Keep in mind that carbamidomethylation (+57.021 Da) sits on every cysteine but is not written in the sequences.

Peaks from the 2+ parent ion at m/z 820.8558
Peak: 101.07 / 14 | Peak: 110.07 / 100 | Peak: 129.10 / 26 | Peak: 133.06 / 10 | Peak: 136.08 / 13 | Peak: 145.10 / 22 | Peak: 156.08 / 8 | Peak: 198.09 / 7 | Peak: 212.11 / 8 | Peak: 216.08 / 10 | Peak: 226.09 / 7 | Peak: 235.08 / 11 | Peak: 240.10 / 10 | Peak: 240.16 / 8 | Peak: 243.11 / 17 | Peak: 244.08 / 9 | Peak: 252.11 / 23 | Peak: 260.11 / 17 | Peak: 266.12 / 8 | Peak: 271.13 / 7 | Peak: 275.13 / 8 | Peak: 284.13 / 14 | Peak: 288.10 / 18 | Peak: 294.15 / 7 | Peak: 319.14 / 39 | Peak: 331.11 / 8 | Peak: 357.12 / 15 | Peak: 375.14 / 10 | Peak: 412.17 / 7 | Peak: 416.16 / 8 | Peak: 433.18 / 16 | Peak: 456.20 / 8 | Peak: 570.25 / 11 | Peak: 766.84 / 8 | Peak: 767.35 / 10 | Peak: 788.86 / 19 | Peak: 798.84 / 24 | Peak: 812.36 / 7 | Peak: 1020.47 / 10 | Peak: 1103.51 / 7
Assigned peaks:
110.07 imm(H)
136.08 imm(Y)
252.11 internal HN
260.11 a2
288.10 b2
319.14 y2
357.12 b3-H2O
375.14 b3
416.16 y3-NH3
433.18 y3
456.20 b4-H2O
570.25 y4
788.86 p-CH4SO^2+
1020.47 y8
1103.51 y9-CH4SO
Peptide: (+26)-TCSVM(ox)HEALHNHY (prob. 85%)
Modified residues: an acetaldehyde adduct on the N-terminus and oxidation on M5
Calculated mass: 1639.6871 Da
Precursor mass error: +6.0 ppm
Matched intensity: 54%
Backbone bonds with an ion: 6 of 12
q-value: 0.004
Measured neutral mass: 1639.697 Da

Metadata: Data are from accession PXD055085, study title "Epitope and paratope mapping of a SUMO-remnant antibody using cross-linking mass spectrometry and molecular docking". The sample comes from Oryctolagus sp. 'Rabbit_OD'. Experimental condition: material: purified SUMO-remnant antibody; treatment: cross-linked with NQTGG peptide (DSS). The peptides result from digestion with chymotrypsin.